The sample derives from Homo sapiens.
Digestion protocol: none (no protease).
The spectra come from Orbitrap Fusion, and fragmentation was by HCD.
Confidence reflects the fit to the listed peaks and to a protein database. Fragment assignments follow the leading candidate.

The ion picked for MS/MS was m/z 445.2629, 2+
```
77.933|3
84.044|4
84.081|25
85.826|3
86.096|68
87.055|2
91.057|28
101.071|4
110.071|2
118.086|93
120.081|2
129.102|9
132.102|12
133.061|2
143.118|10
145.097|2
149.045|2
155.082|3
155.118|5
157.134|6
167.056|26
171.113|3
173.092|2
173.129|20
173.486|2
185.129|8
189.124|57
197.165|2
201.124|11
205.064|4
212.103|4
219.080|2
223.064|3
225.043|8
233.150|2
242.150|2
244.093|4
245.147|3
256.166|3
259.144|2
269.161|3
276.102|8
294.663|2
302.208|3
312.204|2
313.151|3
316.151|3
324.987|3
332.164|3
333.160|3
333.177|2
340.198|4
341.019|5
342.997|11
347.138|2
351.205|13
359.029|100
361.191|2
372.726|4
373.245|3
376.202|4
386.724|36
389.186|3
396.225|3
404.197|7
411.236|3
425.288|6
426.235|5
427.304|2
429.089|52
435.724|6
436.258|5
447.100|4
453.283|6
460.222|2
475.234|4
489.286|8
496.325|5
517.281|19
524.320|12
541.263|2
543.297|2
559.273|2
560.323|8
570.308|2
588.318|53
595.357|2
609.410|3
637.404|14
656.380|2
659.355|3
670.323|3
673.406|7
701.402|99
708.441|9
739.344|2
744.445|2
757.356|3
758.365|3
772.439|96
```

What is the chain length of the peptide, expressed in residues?
It contains 9 residues.

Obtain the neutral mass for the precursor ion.
Neutral mass: 888.511 Da; formula: (m/z − 1.00728) × 2.

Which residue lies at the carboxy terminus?
Valine, i.e. V.

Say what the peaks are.
y1 = 118.086; y2 = 189.124; y3 = 302.208; y4 = 373.245; b3 = 333.160; b4 = 404.197; b5 = 517.281; b5²⁺ = 259.144; b6 = 588.318; b6²⁺ = 294.663; b7 = 701.402; b7²⁺ = 351.205; b8 = 772.439; b8²⁺ = 386.724; y2-H2O = 171.113; b3-CH4SO = 269.161; b4-CH4SO = 340.198; b5-CH4SO = 453.283; b6-CH4SO = 524.320; b6-H2O = 570.308; b7-CH4SO = 637.404; b8-CH4SO = 708.441; a4 = 376.202; a5 = 489.286; a6 = 560.323; a7 = 673.406; a8 = 744.445; parent-H2O²⁺ = 436.258; int. AI-CO = 157.134; int. AI = 185.129; int. GM[Oxidation] = 205.064; int. M[Oxidation]A = 219.080; int. AIA = 256.166; int. GM[Oxidation]A = 276.102; int. M[Oxidation]AI = 332.164; int. GM[Oxidation]AI = 389.186; K-NH3 immonium = 84.081; L/I immonium = 86.096

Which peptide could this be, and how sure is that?
KGM[Oxidation]AIALAV (firm, 99%)

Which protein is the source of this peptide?
C-X-C motif chemokine 11 (CXCL11, O14625), residues 4 to 12.